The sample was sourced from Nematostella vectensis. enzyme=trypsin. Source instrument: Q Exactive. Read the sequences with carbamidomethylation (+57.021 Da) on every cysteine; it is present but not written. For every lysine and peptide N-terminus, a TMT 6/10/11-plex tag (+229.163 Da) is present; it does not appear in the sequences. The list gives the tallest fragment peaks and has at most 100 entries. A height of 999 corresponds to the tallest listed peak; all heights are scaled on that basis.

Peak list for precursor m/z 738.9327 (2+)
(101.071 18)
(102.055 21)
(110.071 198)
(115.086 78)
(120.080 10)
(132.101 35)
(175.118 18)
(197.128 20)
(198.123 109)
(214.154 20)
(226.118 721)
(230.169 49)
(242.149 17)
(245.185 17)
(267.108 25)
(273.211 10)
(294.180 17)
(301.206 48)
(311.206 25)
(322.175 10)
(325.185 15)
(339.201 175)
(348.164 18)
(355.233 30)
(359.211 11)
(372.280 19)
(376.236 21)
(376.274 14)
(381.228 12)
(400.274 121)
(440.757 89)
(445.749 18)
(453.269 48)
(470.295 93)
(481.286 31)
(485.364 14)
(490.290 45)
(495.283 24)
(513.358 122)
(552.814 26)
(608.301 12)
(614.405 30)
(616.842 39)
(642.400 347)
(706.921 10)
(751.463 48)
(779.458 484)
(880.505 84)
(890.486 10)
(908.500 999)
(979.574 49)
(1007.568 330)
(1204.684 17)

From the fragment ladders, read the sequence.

Since the precursor at m/z 738.9327 has charge 2+, its neutral mass is 1475.851 Da.

The y ions, taken from the C-terminus, build up from water plus a proton (19.018):
y1 132.101: +113.083 = L/I
y2 245.185: +113.084 = L/I
y4 470.295: +225.110 = possibly P + Q
From the last y ion to the intact peptide (MH+): 1006.56 = an unresolved gap

b ladder (N-terminus first), start = proton (1.007):
b1 301.206: +300.199 = A with the terminal +229.16
b2 400.274: +99.068 = V
b3 513.358: +113.084 = L/I
b4 642.400: +129.042 = E
b5 779.458: +137.058 = H
b6 908.500: +129.042 = E
b7 1007.568: +99.068 = V

That gives AVLEHEV{225.110}LL; these steps do not settle the rest. L is written for L/I.

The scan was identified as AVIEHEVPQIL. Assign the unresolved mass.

Gap 225.110 -> PQ (225.111)
Total: 1475.855 Da calculated, 1475.851 Da from the precursor.

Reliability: very high
What each peak is:
- y1, 132.10
- y2, 245.19
- y4, 470.30
- b1, 301.21
- b2, 400.27
- b3, 513.36
- b4, 642.40
- b5, 779.46
- b6, 908.50
- b7, 1007.57
- b8++, 552.81
- b9++, 616.84
- y3-H2O, 355.23
- y4-NH3, 453.27
- b5-H2O++, 381.23
- b6-H2O, 890.49
- b6-H2O++, 445.75
- b7-H2O++, 495.28
- a1, 273.21
- a2, 372.28
- a3, 485.36
- a4, 614.41
- a5, 751.46
- a6, 880.51
- a7, 979.57
- internal-VP, 197.13
- internal-PQ-CO, 198.12
- internal-QI-CO, 214.15
- internal-PQ, 226.12
- internal-QI, 242.15
- internal-EH, 267.11
- internal-VPQ, 325.19
- internal-PQI, 339.20
- Imm-Q, 101.07
- Imm-E, 102.06
- Imm-H, 110.07
- intact tag, 230.17